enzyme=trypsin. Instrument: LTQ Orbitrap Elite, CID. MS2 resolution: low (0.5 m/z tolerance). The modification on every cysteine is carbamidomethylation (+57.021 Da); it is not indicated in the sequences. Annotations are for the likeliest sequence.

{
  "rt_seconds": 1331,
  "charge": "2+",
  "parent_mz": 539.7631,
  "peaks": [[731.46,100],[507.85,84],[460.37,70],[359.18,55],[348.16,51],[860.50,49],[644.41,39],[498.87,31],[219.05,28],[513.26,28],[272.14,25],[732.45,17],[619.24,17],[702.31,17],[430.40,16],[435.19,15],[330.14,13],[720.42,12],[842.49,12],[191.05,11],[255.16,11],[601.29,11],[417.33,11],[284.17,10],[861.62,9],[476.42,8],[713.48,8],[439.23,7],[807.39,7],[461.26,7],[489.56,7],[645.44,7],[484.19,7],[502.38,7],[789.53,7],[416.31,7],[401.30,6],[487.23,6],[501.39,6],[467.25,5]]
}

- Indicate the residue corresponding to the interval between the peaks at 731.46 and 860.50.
  Peak-to-peak difference 129.04; matches glutamate (E), residue mass 129.04.

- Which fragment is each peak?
  272.14: y2 | 359.18: y3 | 460.37: y4 | 644.41: y6 | 731.46: y7 | 860.50: y8 | 219.05: b2 | 348.16: b3 | 435.19: b4 | 619.24: b6 | 720.42: b7 | 807.39: b8 | 255.16: y2-NH3 | 513.26: y5-H2O | 713.48: y7-H2O | 842.49: y8-H2O | 330.14: b3-H2O | 417.33: b4-H2O | 601.29: b6-H2O | 702.31: b7-H2O | 789.53: b8-H2O | 191.05: a2 | 461.26: y4 iso1 | 645.44: y6 iso1 | 732.45: y7 iso1 | 861.62: y8 iso1

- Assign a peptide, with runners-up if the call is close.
  M(ox)AESLATSPR - almost certain

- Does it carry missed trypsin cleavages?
  Missed cleavages: none.

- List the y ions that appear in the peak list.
  y2, y3, y4, y6, y7 and y8.